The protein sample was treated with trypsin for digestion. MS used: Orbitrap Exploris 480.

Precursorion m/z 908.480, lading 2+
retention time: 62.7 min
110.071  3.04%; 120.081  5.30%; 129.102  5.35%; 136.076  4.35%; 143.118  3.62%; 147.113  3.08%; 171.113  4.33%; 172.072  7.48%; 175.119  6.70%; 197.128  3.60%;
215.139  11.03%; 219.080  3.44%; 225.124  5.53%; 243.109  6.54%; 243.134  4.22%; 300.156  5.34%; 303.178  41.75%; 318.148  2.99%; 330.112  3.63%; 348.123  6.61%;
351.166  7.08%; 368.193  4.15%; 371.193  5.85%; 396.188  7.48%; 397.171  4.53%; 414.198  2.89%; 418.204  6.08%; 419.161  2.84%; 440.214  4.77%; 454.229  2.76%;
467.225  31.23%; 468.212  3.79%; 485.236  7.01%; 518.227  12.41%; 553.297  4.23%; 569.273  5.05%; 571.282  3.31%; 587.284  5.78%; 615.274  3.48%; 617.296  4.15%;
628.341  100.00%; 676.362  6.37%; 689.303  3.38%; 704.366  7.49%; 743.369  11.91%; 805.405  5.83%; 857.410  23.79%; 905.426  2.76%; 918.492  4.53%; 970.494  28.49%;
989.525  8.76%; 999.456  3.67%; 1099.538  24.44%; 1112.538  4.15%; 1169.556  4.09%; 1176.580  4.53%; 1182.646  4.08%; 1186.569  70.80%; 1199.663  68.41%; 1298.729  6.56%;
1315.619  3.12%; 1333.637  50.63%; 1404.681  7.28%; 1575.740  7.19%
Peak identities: y1+ +K = 147.113 | y7+ = 676.362 | y8+ +E = 805.405 | y9+ +I = 918.492 | y10+ +A = 989.525 | y12+ +PI = 1199.663 | y13+ +V = 1298.729 | b2+ +AV = 171.113 | b3+ +E = 300.156 | b4+ +A = 371.193 | b5+ +M(ox) = 518.227 | b6+ +V = 617.296 | y1-H2O+ = 129.102 | y12-NH3+ = 1182.646 | b5-CH4SO+ = 454.229 | b6-CH4SO+ = 553.297 | a2+ = 143.118
Top hit: AVEAM(ox)VPIAIESGINSAK
Confidence: confident
Mods: oxidation on M5
Calculated mass: 1814.9448 Da
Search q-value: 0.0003
Order not fixed by the main ion series: A1-V2, P7-I8, S12-A17
Likely interfering peptide: ELGNAFSELNDPIDQR/2 at m/z 909.44, with y1+ = 175.119 | b2+ = 243.134 | y2+ = 303.178 | b4+ = 414.198 | y3+ = 418.204 | b5+ = 485.236 | y5+ = 628.341 | y6+ = 743.369 | y7+ = 857.410 | y8+ = 970.494 | y9+ = 1099.538 | y10+ = 1186.569 | y11+ = 1333.637 | y12+ = 1404.681 | y14+ = 1575.740